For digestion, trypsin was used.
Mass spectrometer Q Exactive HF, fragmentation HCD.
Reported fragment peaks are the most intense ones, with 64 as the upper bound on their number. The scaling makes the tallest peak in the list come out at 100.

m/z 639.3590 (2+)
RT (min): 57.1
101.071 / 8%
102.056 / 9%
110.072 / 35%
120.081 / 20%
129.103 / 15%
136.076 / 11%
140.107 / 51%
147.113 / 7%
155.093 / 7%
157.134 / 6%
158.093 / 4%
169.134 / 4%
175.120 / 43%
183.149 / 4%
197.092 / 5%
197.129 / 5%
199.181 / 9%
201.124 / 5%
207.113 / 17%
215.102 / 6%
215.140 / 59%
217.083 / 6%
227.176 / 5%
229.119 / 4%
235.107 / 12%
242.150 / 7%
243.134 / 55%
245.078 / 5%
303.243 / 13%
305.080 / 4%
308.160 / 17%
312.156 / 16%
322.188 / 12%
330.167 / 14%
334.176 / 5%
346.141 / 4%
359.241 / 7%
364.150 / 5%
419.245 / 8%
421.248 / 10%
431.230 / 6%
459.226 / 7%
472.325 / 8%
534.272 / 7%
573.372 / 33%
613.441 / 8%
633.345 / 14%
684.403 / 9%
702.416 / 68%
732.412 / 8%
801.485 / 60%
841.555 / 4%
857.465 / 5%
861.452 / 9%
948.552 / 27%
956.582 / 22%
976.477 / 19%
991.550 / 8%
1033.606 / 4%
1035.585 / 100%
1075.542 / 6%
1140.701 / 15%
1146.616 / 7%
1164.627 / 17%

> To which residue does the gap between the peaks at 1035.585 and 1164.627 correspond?
For a gap of 129.042, the match is glutamate (E), with residue mass 129.043.

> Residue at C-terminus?
R, arginine.

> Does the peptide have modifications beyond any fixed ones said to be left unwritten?
Yes; propionylation on K9.

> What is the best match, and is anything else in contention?
IESFVETLK(+56.03)R (strong)

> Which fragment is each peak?
1035.59 is y8, 702.42 is y5, 801.49 is y6, 215.14 is a2, 243.13 is b2, 175.12 is y1, 573.37 is y4, 948.55 is y7, 120.08 is imm. F, 1164.63 is y9, 207.11 is internal-SF-CO, 312.16 is b3-H2O, 330.17 is b3, 235.11 is internal-SF, 102.06 is imm. E, 684.40 is y5-H2O, 472.33 is y3, 459.23 is b4-H2O, 1146.62 is y9-H2O, 359.24 is y2, 217.08 is internal-ES, 201.12 is internal-VE-CO, 364.15 is internal-ESF, 334.18 is internal-SFV, 346.14 is internal-ESF-H2O, 229.12 is internal-VE, 158.09 is y1-NH3